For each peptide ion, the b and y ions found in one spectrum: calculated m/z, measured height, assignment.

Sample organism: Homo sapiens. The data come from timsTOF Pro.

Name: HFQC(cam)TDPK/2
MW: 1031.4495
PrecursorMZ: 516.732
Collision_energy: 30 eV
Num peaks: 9
244.166 100 y2
413.193 26 b3
460.240 73 y4
573.224 64 b4
620.271 54 y5
674.271 60 b5
748.329 55 y6
789.298 67 b6
886.351 71 b7

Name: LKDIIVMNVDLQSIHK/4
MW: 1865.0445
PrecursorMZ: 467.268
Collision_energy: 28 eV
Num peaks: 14
284.172 33 y2
357.213 100 b3
470.267 44 y8++
470.297 39 b4
484.288 44 y4
527.288 42 y9++
583.381 35 b5
612.346 49 y5
682.450 18 b6
725.430 40 y6
735.405 27 b13++
840.457 45 y7
939.526 39 y8
1184.609 19 y10

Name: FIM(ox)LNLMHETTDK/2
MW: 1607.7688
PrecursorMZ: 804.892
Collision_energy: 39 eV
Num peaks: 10
408.195 87 b3
521.279 85 b4
593.278 66 y5
635.322 57 b5
730.337 100 y6
861.377 49 y7
974.461 88 y8
1088.504 93 y9
1201.588 82 y10
1348.624 79 y11

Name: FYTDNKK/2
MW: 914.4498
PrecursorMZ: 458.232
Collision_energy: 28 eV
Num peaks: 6
275.208 100 y2
389.251 49 y3
504.278 52 y4
605.325 32 y5
641.257 45 b5
768.389 43 y6

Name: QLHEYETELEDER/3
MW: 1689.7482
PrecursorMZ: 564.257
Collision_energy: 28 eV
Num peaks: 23
304.162 39 y2
379.209 16 b3
395.682 20 y6++
400.682 21 b6++
419.188 22 y3
446.206 14 y7++
508.251 19 b4
548.231 100 y4
572.269 17 b9++
661.315 83 y5
671.315 23 b5
694.304 15 b11++
725.310 16 y11++
781.852 14 y12++
790.358 8 y6
800.357 32 b6
891.405 22 y7
901.405 16 b7
1020.448 9 y8
1030.448 11 b8
1143.532 7 b9
1183.511 9 y9
1312.554 7 y10

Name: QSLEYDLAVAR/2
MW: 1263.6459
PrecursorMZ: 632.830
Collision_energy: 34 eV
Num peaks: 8
329.182 31 b3
458.225 22 b4
644.373 84 y6
736.315 54 b6
807.436 52 y7
936.479 100 y8
1049.563 32 y9
1136.595 21 y10

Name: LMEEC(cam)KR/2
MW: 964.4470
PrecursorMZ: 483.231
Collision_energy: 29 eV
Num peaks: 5
303.214 13 y2
463.245 27 y3
592.287 53 y4
721.330 100 y5
852.370 59 y6

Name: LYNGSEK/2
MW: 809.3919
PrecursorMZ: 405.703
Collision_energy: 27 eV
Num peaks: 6
276.155 40 y2
277.155 59 b2
420.209 51 y4
534.252 100 y5
535.251 39 b5
697.315 47 y6

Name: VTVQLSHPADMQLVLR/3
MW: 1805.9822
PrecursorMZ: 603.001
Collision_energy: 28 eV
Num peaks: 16
500.355 33 y4
590.295 11 b11++
590.319 25 y10++
628.366 38 b6
628.414 16 y5
633.835 31 y11++
690.377 48 y12++
754.406 63 y13++
759.455 32 y6
803.940 100 y14++
854.464 28 y15++
874.482 44 y7
945.519 55 y8
1042.571 39 y9
1179.630 57 y10
1266.662 47 y11